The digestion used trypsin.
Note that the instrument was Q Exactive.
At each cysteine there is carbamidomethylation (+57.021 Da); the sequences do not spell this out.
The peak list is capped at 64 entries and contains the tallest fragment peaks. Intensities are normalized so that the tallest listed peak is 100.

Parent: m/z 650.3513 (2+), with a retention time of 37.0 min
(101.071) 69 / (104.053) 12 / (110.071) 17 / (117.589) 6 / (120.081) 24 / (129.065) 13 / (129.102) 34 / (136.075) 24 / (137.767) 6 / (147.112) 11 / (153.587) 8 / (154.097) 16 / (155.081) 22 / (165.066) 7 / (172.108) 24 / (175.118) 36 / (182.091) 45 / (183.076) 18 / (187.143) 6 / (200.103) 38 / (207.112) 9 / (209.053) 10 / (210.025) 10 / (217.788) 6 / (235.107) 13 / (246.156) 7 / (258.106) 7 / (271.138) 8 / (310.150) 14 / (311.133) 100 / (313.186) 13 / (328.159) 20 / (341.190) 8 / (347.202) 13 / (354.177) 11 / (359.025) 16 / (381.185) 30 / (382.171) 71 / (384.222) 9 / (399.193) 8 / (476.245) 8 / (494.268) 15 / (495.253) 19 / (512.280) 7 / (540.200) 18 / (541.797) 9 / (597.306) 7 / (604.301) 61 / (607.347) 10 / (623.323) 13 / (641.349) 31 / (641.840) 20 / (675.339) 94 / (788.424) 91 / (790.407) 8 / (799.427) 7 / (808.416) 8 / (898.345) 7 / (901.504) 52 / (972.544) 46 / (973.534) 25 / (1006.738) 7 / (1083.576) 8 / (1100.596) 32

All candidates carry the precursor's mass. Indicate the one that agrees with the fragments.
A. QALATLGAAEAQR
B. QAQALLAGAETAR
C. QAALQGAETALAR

Answer: B
Matched b and y ions stand at 6 for A, 14 for B and 8 for C.

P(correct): 99%
What each peak is: a1 (101.071); internal-AG (129.065); a2 (172.108); y1 (175.118); b2-H2O (182.091); b2-NH3 (183.076); b2 (200.103); y2 (246.156); internal-GAE (258.106); internal-AQA (271.138); b3-H2O (310.150); b3-NH3 (311.133); internal-QAL (313.186); b3 (328.159); y3 (347.202); b4-H2O (381.185); b4-NH3 (382.171); internal-AQAL (384.222); b4 (399.193); y4 (476.245); b5-H2O (494.268); b5-NH3 (495.253); b5 (512.280); y11-H2O^2 (541.797); y6 (604.301); b6-H2O (607.347); prec-H2O^2 (641.349); prec-NH3^2 (641.840); y7 (675.339); y8 (788.424); y9 (901.504); y10 (972.544); y11-NH3 (1083.576); y11 (1100.596)